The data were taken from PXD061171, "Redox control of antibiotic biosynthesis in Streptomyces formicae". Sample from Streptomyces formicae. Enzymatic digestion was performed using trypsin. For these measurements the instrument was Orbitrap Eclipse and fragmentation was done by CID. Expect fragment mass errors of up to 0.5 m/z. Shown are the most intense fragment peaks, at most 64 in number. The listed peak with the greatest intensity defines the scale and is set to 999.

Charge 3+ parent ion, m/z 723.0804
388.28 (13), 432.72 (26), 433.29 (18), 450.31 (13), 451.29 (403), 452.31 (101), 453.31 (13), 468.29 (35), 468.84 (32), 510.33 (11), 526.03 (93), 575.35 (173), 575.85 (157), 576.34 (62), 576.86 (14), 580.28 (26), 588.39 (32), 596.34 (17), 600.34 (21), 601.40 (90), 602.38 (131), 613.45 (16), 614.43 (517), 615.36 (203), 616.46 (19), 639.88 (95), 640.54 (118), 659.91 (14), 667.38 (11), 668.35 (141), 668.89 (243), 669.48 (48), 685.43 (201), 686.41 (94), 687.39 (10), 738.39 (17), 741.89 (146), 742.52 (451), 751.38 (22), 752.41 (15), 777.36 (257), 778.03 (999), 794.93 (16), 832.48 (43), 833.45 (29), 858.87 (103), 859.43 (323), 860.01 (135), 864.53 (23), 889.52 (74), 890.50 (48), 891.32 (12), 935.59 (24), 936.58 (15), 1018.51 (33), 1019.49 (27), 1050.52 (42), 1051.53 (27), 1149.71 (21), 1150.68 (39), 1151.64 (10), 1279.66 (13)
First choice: (+304.21)-IAVYLADVEGFAYK(+304.21), probability 0.99
Chemical formula: C91[13C]14H161N17[15N]4O27
Precursor mass error: -1.3 ppm
Explained intensity: 52%
Bonds covered: 11 of 13
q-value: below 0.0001
Measured neutral mass: 2166.219 Da
Residues the ladder does not order: I1-V3
Assigned peaks: 451.29 y1, 614.43 y2, 685.43 y3, 832.48 y4, 889.52 y5, 1018.51 y6, 588.39 b3, 751.38 b4, 864.53 b5, 935.59 b6, 1050.52 b7, 526.03 b7^2+, 1149.71 b8, 575.35 b8^2+, 639.88 b9^2+, 741.89 b11^2+, 777.36 b12^2+, 859.43 b13^2+, 668.35 b10^2+ or y3-NH3, 452.31 y1 isotope, 615.36 y2 isotope, 686.41 y3 isotope, 833.45 y4 isotope, 890.50 y5 isotope, 936.58 b6 isotope, 1019.49 y6 isotope, 1051.53 b7 isotope